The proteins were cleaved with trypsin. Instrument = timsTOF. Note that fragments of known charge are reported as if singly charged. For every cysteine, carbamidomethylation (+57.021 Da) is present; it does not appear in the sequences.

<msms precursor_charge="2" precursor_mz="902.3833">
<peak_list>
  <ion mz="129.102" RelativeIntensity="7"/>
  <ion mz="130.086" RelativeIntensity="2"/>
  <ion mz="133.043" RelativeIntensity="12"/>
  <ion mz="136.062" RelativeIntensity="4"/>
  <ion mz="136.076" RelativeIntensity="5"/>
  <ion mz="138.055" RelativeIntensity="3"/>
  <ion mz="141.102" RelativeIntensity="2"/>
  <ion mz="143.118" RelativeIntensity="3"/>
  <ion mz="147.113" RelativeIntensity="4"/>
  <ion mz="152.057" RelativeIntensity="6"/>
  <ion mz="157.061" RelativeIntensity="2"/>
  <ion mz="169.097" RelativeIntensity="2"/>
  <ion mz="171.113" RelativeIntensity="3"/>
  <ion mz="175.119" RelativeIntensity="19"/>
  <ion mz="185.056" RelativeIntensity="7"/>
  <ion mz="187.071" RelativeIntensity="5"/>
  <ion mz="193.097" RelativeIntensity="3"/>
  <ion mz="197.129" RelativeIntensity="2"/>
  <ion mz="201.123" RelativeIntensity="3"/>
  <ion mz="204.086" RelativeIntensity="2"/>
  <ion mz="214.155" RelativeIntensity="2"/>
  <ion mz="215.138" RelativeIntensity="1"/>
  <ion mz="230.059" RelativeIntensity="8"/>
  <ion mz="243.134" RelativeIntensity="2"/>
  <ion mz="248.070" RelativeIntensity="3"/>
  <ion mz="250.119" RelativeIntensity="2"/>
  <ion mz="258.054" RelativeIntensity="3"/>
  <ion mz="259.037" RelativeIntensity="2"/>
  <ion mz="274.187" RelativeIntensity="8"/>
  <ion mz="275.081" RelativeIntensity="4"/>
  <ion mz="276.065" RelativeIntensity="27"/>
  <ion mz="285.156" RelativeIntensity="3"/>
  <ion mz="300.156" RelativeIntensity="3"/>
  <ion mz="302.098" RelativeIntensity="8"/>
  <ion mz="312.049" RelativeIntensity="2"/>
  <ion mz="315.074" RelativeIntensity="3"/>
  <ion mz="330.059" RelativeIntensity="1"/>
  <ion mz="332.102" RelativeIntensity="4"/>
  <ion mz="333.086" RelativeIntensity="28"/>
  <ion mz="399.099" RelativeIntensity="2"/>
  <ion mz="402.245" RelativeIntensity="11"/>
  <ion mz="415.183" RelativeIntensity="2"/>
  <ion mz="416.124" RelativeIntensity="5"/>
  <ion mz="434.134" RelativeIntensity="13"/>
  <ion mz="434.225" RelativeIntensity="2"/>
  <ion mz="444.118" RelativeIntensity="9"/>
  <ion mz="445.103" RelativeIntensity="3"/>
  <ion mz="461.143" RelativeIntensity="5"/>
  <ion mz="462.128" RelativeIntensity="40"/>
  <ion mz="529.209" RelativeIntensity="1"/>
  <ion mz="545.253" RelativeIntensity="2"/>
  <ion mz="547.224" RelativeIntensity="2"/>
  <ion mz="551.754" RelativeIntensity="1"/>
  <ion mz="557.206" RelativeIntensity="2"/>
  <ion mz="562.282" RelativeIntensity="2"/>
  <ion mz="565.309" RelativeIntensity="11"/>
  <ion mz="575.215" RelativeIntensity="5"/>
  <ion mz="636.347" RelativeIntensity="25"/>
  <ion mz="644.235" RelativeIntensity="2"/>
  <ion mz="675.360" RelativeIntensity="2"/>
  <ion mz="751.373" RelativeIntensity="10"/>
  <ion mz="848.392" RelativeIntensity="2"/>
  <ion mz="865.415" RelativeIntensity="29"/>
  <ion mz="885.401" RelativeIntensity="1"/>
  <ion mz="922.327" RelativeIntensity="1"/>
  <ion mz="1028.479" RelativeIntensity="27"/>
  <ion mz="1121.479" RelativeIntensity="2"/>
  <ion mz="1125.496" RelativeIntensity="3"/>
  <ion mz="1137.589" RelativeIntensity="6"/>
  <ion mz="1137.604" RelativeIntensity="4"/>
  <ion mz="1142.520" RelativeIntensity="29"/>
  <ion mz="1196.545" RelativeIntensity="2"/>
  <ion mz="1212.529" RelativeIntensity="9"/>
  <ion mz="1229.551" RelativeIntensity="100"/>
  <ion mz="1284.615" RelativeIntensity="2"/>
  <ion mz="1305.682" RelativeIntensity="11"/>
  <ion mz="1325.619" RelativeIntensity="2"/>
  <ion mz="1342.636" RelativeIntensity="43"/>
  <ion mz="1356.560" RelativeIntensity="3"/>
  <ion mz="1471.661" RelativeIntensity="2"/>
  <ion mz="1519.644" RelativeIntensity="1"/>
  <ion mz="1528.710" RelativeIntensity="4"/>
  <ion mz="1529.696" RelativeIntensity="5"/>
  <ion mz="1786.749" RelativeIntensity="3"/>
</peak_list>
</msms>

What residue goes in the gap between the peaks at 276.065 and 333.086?
Taking the difference yields 57.021, in agreement with glycine (G), residue mass 57.021.

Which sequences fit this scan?
* CN(+0.98)GEISNYNDAYQVR	near certain, 99%

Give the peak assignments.
* 175.12 = y1
* 274.19 = y2
* 402.25 = y3
* 565.31 = y4
* 636.35 = y5
* 751.37 = y6
* 865.42 = y7
* 1028.48 = y8
* 1142.52 = y9
* 1229.55 = y10
* 1342.64 = y11
* 1528.71 = y13
* 276.07 = b2
* 333.09 = b3
* 462.13 = b4
* 575.22 = b5
* 848.39 = y7-NH3
* 1125.50 = y9-NH3
* 1212.53 = y10-NH3
* 1325.62 = y11-NH3
* 258.05 = b2-H2O
* 259.04 = b2-NH3
* 315.07 = b3-H2O
* 444.12 = b4-H2O
* 445.10 = b4-NH3
* 557.21 = b5-H2O
* 644.24 = b6-H2O
* 922.33 = b8-NH3
* 133.04 = a1
* 248.07 = a2
* 434.13 = a4
* 187.07 = int GE
* 201.12 = int IS
* 215.14 = int EI-CO
* 243.13 = int EI
* 300.16 = int GEI
* 302.10 = int N(+0.98)GE
* 415.18 = int N(+0.98)GEI
* 136.08 = immonium Y

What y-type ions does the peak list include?
y1, y2, y3, y4, y5, y6, y7, y8, y9, y10, y11 and y13.